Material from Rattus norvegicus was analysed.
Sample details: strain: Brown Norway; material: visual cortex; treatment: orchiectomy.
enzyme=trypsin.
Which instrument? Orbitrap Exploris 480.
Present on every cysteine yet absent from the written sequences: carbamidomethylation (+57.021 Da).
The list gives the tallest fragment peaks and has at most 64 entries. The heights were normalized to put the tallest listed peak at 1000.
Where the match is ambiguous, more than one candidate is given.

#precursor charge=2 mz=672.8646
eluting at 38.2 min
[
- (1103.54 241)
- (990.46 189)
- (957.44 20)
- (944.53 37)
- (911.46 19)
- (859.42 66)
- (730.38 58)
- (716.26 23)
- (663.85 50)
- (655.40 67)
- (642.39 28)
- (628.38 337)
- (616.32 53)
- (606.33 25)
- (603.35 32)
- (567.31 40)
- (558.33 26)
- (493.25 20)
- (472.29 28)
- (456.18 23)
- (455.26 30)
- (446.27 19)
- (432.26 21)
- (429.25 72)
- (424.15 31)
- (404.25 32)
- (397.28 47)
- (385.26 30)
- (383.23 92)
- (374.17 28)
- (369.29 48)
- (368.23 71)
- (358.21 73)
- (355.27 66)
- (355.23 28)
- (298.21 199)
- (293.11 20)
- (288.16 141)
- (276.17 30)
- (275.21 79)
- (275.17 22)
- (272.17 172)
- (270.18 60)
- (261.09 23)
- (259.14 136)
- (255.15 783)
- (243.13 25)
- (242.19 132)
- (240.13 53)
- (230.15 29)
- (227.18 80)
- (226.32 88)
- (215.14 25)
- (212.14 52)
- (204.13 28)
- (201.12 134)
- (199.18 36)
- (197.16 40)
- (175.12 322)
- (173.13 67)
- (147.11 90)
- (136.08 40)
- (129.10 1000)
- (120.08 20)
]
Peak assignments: 147.11 [y1 +K] | 275.21 [y2 +K] | 404.25 [y3 +E] | 567.31 [y4 +Y] | 730.38 [y5 +Y] | 859.42 [y6 +E] | 990.46 [y7 +M] | 1103.54 [y8 +I] | 616.32 [y9++ +K] | 242.19 [b2 +LK] | 355.27 [b3 +I] | 129.10 [y1-H2O] | 663.85 [parent-H2O++] | 136.08 [immonium Y]
First choice: LKIMEYYEKK (99%)
PTMs: none
Formula: C63H101N13O17S
Precursor mass error: -0.9 ppm
Precursor neutral mass: 1343.715 Da